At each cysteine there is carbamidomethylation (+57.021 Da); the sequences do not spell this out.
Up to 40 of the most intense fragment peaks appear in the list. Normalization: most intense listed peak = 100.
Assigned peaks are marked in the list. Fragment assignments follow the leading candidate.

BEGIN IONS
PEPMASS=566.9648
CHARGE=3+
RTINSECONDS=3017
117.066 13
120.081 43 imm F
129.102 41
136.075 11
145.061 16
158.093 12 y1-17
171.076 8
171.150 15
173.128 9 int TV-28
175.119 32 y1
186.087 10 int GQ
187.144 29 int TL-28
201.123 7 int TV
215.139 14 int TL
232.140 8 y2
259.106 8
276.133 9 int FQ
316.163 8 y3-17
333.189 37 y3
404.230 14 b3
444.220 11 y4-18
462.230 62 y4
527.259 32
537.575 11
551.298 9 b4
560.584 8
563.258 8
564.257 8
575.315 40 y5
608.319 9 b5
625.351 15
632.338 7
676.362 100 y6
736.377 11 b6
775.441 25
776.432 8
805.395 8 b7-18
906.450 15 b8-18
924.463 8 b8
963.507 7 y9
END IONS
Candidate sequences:
1. KFQFGQSTVTLETGR | confident
Modifications: none
Calculated monoisotopic mass: 1697.8737 Da
Explained intensity: 69%
Observed mass: 1697.873 Da
Order not fixed by the main ion series: K1-Q3, S7-T8

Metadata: The enzyme used for digestion was trypsin. Measured on Q Exactive (HCD).